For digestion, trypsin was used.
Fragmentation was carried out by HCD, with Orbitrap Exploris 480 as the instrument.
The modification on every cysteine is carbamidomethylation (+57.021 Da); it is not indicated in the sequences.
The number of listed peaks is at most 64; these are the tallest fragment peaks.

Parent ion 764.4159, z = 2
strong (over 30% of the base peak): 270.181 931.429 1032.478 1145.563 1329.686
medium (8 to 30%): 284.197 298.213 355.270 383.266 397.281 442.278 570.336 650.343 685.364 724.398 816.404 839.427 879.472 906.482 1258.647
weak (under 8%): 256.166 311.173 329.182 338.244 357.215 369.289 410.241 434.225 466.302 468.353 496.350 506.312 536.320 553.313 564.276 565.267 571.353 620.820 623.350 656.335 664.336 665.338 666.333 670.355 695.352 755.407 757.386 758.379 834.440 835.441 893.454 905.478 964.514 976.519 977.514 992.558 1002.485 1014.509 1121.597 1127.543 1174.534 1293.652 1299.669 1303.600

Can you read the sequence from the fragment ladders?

For the precursor at m/z 764.4159 in charge state 2+, the neutral mass is 1526.817 Da.

With water plus a proton (19.018) as the starting point, the y ladder from the C-terminus reads:
y ion 442.278: +423.260 = a gap (residues unknown)
y ion 570.336: +128.058 = Q
y ion 685.364: +115.028 = D
y ion 816.404: +131.040 = M
y ion 931.429: +115.025 = D
y ion 1032.478: +101.049 = T
y ion 1145.563: +113.085 = L/I
y ion 1258.647: +113.084 = L/I
y ion 1329.686: +71.039 = A
Taking the last y ion from MH+ leaves 198.14 = a gap consistent with V + V

b series, read from the N-terminus, starting from a proton (1.007):
b ion 270.181: +269.174 = a gap that fits L/I + R (order open)
b ion 383.266: +113.085 = L/I
b ion 496.350: +113.084 = L/I

Partial sequence: [198.14]ALLTDMDQ[423.260]. L = Leu or Ile.

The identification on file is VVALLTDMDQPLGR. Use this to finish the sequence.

198.14: VV, 198.137 by calculation
423.260: PLGR, 423.259 by calculation
Peptide mass: 1526.813 Da (calculated).

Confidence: very high
Fragment ions: 442.28: y4; 570.34: y5 +Q; 685.36: y6 +D; 816.40: y7 +M; 931.43: y8 +D; 1032.48: y9 +T; 1145.56: y10 +L; 1258.65: y11 +L; 1329.69: y12 +A; 270.18: b3 +VVA; 383.27: b4 +L; 496.35: b5 +L; 553.31: y5-NH3; 1127.54: y10-H2O; 564.28: y10-H2O 2+; 620.82: y11-H2O 2+; 656.34: y12-H2O 2+; 355.27: a4; 468.35: a5; 755.41: precursor-H2O 2+; 284.20: VAL internal; 298.21: ALL internal; 397.28: VALL internal